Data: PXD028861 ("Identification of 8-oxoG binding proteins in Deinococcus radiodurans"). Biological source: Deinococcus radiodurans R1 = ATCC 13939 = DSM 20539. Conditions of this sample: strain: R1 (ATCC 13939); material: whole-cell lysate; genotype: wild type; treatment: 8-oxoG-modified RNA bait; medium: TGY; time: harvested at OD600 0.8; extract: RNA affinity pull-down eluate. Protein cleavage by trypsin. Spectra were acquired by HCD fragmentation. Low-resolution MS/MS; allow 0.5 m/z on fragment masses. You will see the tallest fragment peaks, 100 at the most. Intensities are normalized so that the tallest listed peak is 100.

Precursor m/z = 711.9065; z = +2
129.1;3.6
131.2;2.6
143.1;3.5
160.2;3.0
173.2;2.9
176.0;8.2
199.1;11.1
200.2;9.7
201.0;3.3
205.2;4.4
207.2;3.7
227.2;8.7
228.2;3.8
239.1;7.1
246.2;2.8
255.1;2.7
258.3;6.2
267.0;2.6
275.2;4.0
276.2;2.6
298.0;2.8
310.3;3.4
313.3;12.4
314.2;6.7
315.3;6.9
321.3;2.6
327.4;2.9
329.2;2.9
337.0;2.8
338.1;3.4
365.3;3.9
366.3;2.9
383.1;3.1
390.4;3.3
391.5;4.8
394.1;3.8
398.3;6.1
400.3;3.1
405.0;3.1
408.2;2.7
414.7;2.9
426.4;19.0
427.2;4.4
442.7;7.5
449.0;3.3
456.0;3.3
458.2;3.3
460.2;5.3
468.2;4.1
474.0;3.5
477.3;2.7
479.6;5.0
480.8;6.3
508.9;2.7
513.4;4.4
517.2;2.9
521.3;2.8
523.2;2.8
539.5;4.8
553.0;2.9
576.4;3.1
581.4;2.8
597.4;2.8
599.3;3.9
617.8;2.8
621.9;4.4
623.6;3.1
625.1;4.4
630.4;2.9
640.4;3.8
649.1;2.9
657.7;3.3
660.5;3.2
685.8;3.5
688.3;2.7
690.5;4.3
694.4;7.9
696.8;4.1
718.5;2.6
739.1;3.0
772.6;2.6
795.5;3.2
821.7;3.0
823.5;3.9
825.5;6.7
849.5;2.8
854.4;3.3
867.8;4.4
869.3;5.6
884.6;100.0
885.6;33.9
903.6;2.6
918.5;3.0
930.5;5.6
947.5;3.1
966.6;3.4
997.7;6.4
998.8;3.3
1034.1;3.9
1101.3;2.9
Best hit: IIAQIPPAGASTQR [very likely, 90%]
Formula: C62H107N19O19
Theoretical neutral mass: 1421.7991 Da
Share of listed intensity explained: 34%
Bonds covered: 4 of 13
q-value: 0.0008
Organism: Deinococcus radiodurans
Measured neutral mass: 1421.798 Da
Fragment assignments: a2+ 199.1; b2+ 227.2; b4+ 426.4; b4+ iso1 427.2; b5+ 539.5; y7+ 690.5; y9+ 884.6; y9+ iso1 885.6